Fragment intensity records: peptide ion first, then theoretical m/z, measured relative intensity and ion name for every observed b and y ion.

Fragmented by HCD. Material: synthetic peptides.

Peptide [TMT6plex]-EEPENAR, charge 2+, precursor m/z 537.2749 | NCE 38
ion at 488.255, 100 (b2)
ion at 586.294, 85 (y5)
ion at 714.351, 77 (b4)
ion at 175.119, 64 (y1)
ion at 828.394, 60 (b5)
ion at 715.337, 54 (y6)
ion at 359.213, 44 (b1)
ion at 360.199, 35 (y3)
ion at 899.431, 26 (b6)

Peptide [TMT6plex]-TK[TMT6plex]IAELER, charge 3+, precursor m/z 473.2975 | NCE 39
ion at 175.119, 100 (y1)
ion at 501.323, 100 (b5^2)
ion at 436.802, 30 (b4^2)
ion at 622.387, 30 (b7^2)
ion at 557.865, 29 (b6^2)
ion at 417.246, 23 (y3)
ion at 344.742, 17 (b2^2)
ion at 401.284, 16 (b3^2)
ion at 617.325, 12 (y5)
ion at 730.409, 8 (y6)
ion at 331.218, 6 (b1)
ion at 546.288, 6 (y4)
ion at 1001.640, 4 (b5)
ion at 304.162, 3 (y2)

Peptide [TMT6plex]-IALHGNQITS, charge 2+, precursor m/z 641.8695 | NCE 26
ion at 482.282, 100 (b7^2)
ion at 538.824, 61 (b8^2)
ion at 589.348, 22 (b9^2)
ion at 664.434, 15 (b4)
ion at 418.253, 14 (b6^2)
ion at 527.375, 11 (b3)
ion at 835.499, 7 (b6)
ion at 721.456, 4 (b5)
ion at 963.557, 4 (b7)
ion at 414.291, 3 (b2)
ion at 756.363, 3 (y7)
ion at 207.098, 2 (y2)
ion at 361.232, 2 (b5^2)
ion at 1076.641, 2 (b8)

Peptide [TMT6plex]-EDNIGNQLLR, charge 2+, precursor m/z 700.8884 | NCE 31
ion at 700.410, 100 (y6)
ion at 474.240, 33 (b2)
ion at 927.537, 29 (y8)
ion at 175.119, 27 (y1)
ion at 1000.490, 11 (b7)
ion at 1226.658, 11 (b9)
ion at 359.213, 10 (b1)
ion at 1113.574, 10 (b8)
ion at 588.283, 9 (b3)
ion at 1042.564, 9 (y9)
ion at 758.388, 6 (b5)
ion at 872.431, 6 (b6)
ion at 813.494, 4 (y7)
ion at 288.203, 2 (y2)
ion at 401.287, 2 (y3)
ion at 529.346, 2 (y4)
ion at 643.389, 2 (y5)

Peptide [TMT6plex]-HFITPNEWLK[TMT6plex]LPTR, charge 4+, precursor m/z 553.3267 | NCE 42
ion at 367.229, 100 (b1)
ion at 514.298, 76 (b2)
ion at 741.935, 33 (y10^2)
ion at 571.866, 24 (y7^2)
ion at 627.382, 24 (b3)
ion at 486.303, 22 (y4)
ion at 693.409, 21 (y9^2)
ion at 478.826, 20 (y6^2)
ion at 373.219, 18 (y3)
ion at 175.119, 15 (y1)
ion at 636.387, 14 (y8^2)
ion at 422.284, 11 (y5^2)
ion at 257.652, 10 (b2^2)
ion at 728.429, 9 (b4)
ion at 243.655, 4 (y4^2)
ion at 792.459, 4 (y11^2)
ion at 843.561, 4 (y5)
ion at 184.118, 3 (b1^2)
ion at 314.194, 3 (b3^2)
ion at 364.718, 3 (b4^2)
ion at 956.645, 2 (y6)
ion at 1142.725, 2 (y7)
ion at 276.167, 1 (y2)
ion at 494.959, 1 (y10^3)
ion at 1271.767, 1 (y8)
ion at 1385.810, 1 (y9)

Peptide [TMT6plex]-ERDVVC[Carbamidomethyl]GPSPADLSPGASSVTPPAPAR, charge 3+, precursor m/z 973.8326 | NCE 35
ion at 756.869, 100 (b12^2)
ion at 1207.643, 69 (y13)
ion at 608.352, 32 (y6)
ion at 856.927, 22 (b14^2)
ion at 1294.675, 22 (y14)
ion at 813.411, 18 (b13^2)
ion at 615.311, 17 (b9^2)
ion at 709.399, 16 (y7)
ion at 982.532, 16 (y10)
ion at 1110.590, 15 (y12)
ion at 1229.615, 11 (b9)
ion at 1407.759, 11 (y15)
ion at 1512.731, 11 (b12)
ion at 699.356, 10 (b11^2)
ion at 895.500, 10 (y9)
ion at 630.341, 9 (b3)
ion at 315.674, 6 (b3^2)
ion at 511.299, 6 (y5)
ion at 808.468, 6 (y8)
ion at 828.478, 6 (b5)
ion at 1045.530, 6 (b7)
ion at 175.119, 5 (y1)
ion at 304.679, 5 (y6^2)
ion at 343.209, 5 (y3)
ion at 523.269, 5 (b7^2)
ion at 571.795, 5 (b8^2)
ion at 604.325, 5 (y13^2)
ion at 1053.569, 5 (y11)
ion at 933.964, 4 (b16^2)
ion at 1712.848, 4 (b14)
ion at 494.758, 3 (b6^2)
ion at 663.837, 3 (b10^2)
ion at 729.409, 3 (b4)
ion at 969.483, 3 (b17^2)
ion at 1522.786, 3 (y16)
ion at 1625.815, 3 (b13)
ion at 359.213, 2 (b1)
ion at 988.508, 2 (b6)
ion at 1012.999, 2 (b18^2)
ion at 1056.515, 2 (b19^2)
ion at 1156.573, 2 (b21^2)
ion at 1397.704, 2 (b11)
ion at 1690.876, 2 (y18)
ion at 256.153, 1 (y5^2)
ion at 414.246, 1 (y4)
ion at 414.742, 1 (b5^2)
ion at 515.314, 1 (b2)
ion at 1106.049, 1 (b20^2)
ion at 1593.823, 1 (y17)

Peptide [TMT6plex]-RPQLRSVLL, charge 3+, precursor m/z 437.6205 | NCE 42
ion at 294.197, 100 (y5^2)
ion at 132.102, 88 (y1)
ion at 344.254, 46 (y3)
ion at 193.639, 33 (b1^2)
ion at 925.583, 33 (y8)
ion at 362.737, 29 (b4^2)
ion at 483.324, 29 (b2)
ion at 440.788, 25 (b5^2)
ion at 463.295, 25 (y8^2)
ion at 245.186, 21 (y2)
ion at 306.195, 21 (b3^2)
ion at 386.271, 21 (b1)
ion at 484.304, 17 (b6^2)
ion at 533.838, 12 (b7^2)
ion at 587.388, 12 (y5)
ion at 724.467, 12 (b4)
ion at 828.530, 8 (y7)
ion at 242.166, 4 (b2^2)
ion at 611.383, 4 (b3)
ion at 700.472, 4 (y6)

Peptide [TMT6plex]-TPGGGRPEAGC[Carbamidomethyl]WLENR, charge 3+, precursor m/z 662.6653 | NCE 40
ion at 175.119, 100 (y1)
ion at 828.389, 80 (y15^2)
ion at 289.162, 77 (y2)
ion at 331.218, 73 (b1)
ion at 1231.552, 70 (y10)
ion at 635.314, 42 (b11^2)
ion at 1005.457, 42 (y8)
ion at 934.420, 30 (y7)
ion at 378.222, 24 (b6^2)
ion at 728.354, 22 (b12^2)
ion at 717.368, 19 (y5)
ion at 599.335, 18 (b5)
ion at 906.438, 16 (b15^2)
ion at 1134.500, 16 (y9)
ion at 531.289, 14 (y4)
ion at 555.299, 14 (b10^2)
ion at 849.417, 12 (b14^2)
ion at 485.292, 11 (b3)
ion at 491.269, 11 (b8^2)
ion at 542.314, 11 (b4)
ion at 877.398, 11 (y6)
ion at 784.896, 10 (b13^2)
ion at 418.204, 9 (y3)
ion at 779.863, 9 (y14^2)
ion at 755.436, 5 (b6)
ion at 526.788, 3 (b9^2)
ion at 722.841, 3 (y12^2)
ion at 1655.771, 3 (y15)

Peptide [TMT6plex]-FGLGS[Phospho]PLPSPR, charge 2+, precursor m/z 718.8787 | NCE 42
ion at 666.393, 100 (y6)
ion at 456.257, 76 (y4)
ion at 434.260, 59 (b2)
ion at 377.239, 46 (b1)
ion at 547.344, 45 (b3)
ion at 272.172, 42 (y2)
ion at 604.366, 32 (b4)
ion at 175.119, 27 (y1)
ion at 359.204, 5 (y3)
ion at 569.341, 4 (y5)

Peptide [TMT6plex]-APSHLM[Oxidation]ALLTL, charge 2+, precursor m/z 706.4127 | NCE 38
ion at 441.739, 100 (b6^2)
ion at 477.257, 86 (b7^2)
ion at 368.221, 32 (b5^2)
ion at 533.799, 16 (b8^2)
ion at 622.351, 15 (b4)
ion at 735.435, 6 (b5)
ion at 485.292, 5 (b3)
ion at 301.207, 4 (b1)
ion at 233.150, 3 (y2)
ion at 590.341, 1 (b9^2)
ion at 882.471, 1 (b6)

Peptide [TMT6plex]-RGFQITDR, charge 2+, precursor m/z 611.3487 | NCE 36
ion at 175.119, 100 (y1)
ion at 1047.578, 54 (b7)
ion at 524.293, 29 (b7^2)
ion at 836.426, 17 (y7)
ion at 386.271, 11 (b1)
ion at 359.714, 5 (b4^2)
ion at 718.420, 4 (b4)
ion at 290.146, 3 (y2)
ion at 391.194, 3 (y3)
ion at 416.256, 3 (b5^2)
ion at 466.779, 3 (b6^2)
ion at 504.278, 2 (y4)
ion at 632.336, 2 (y5)
ion at 779.405, 2 (y6)
ion at 831.504, 2 (b5)
ion at 932.552, 2 (b6)
ion at 443.293, 1 (b2)

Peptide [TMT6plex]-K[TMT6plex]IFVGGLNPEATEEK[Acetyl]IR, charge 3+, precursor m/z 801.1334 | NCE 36
ion at 530.850, 100 (b6^2)
ion at 644.413, 62 (b8^2)
ion at 424.294, 55 (b3^2)
ion at 1114.574, 55 (y9)
ion at 888.479, 46 (y7)
ion at 502.339, 36 (b5^2)
ion at 587.392, 33 (b7^2)
ion at 817.441, 27 (y6)
ion at 350.760, 25 (b2^2)
ion at 473.828, 23 (b4^2)
ion at 175.119, 20 (y1)
ion at 1060.692, 18 (b6)
ion at 1017.521, 16 (y8)
ion at 458.309, 15 (y3)
ion at 847.581, 14 (b3)
ion at 716.394, 13 (y5)
ion at 294.218, 11 (b1^2)
ion at 700.512, 11 (b2)
ion at 946.649, 11 (b4)
ion at 1228.617, 11 (y10)
ion at 1287.819, 10 (b8)
ion at 557.791, 9 (y9^2)
ion at 1173.776, 8 (b7)
ion at 757.461, 7 (b10^2)
ion at 1455.744, 7 (y13)
ion at 288.203, 6 (y2)
ion at 1003.670, 5 (b5)
ion at 692.939, 3 (b9^2)
ion at 1114.141, 3 (b16^2)